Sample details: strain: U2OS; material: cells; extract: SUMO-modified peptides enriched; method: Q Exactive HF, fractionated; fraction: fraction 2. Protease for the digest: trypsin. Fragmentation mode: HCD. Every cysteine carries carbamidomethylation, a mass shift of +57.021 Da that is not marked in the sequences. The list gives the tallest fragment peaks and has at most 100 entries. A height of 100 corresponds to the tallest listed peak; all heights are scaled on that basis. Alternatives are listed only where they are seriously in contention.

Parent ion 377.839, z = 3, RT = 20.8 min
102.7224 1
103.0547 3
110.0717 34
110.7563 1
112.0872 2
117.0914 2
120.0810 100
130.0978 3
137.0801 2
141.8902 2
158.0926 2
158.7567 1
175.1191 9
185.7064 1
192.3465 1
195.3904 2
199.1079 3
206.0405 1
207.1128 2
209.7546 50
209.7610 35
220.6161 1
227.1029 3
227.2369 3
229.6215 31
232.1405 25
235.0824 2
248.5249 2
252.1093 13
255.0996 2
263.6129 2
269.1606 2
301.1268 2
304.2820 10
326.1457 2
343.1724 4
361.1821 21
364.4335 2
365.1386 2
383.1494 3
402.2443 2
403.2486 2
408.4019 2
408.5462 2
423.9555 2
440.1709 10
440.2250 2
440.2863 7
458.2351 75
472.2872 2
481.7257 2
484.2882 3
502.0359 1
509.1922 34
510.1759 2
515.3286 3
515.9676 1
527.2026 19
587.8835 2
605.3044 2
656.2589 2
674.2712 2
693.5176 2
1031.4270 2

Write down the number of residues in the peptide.
10 residues long.

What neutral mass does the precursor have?
(m/z − 1.00728) × 3 = 1130.495 Da.

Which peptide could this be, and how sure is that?
HNMGSFPEGR 99%

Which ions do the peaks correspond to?
Imm-H 110.0717; Imm-R-NH3 112.0872; Imm-F 120.0810; y1-NH3 158.0926; y1 175.1191; int(PE-CO) 199.1079; y4-H2O²⁺ 220.6161; int(PE) 227.1029; y4²⁺ 229.6215; y2 232.1405; b2-NH3 235.0824; b2 252.1093; b5-H2O²⁺ 255.0996; y3-H2O 343.1724; y3 361.1821; b3-H2O 365.1386; b3 383.1494; b4 440.1709; y4-H2O 440.2250; y4 458.2351; b5-H2O 509.1922; b5-NH3 510.1759; b5 527.2026; y5 605.3044; b6-H2O 656.2589; b6 674.2712

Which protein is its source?
RNA-binding protein 12B (RBM12B, Q8IXT5), residues 901 to 910.

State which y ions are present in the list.
y1, y2, y3, y4 and y5.

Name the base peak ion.
m/z 120.0810 is assigned as Imm-F, that is, the immonium ion of phenylalanine.